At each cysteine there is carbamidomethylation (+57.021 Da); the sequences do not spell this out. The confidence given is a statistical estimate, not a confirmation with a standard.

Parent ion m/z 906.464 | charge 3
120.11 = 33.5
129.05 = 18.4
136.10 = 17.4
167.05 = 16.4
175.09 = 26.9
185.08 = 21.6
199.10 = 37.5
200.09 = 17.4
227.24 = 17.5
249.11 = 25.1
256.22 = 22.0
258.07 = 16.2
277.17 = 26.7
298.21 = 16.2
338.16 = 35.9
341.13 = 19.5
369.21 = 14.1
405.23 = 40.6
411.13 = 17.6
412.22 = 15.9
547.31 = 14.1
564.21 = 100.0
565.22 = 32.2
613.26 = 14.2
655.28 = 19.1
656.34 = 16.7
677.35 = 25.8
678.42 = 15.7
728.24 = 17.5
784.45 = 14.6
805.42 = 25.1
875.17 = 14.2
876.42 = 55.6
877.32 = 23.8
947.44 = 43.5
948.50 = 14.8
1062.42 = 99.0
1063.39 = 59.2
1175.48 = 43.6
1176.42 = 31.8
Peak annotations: {"175.09": "y1 +R", "338.16": "y2 +Y", "564.21": "y4 +PE", "677.35": "y5 +I", "805.42": "y6 +Q", "876.42": "y7 +A", "947.44": "y8 +A", "1062.42": "y9 +N[+0.9840]", "1175.48": "y10 +L", "277.17": "b2 +LY", "405.23": "b3 +Q", "547.31": "y4-NH3", "784.45": "y14-H2O++", "613.26": "b5-NH3", "728.24": "b6-NH3", "249.11": "a2", "136.10": "immonium Y", "565.22": "y4 13C", "877.32": "y7 13C", "948.50": "y8 13C", "1063.39": "y9 13C", "1176.42": "y10 13C"}
Best match: LYQPQDATTNPSLILN[+0.9840]AAQIPEYR
Confidence in the match: 40%
Neutral mass: 2716.370 Da

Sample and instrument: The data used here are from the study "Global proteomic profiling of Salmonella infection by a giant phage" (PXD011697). Sample: Salmonella phage SPN3US. Sample details: material: cells; medium: M9CA medium with glucose. Digestion enzyme: trypsin. Measurements were performed with Orbitrap Fusion Lumos as the instrument. MS2 resolution: low (0.5 m/z tolerance).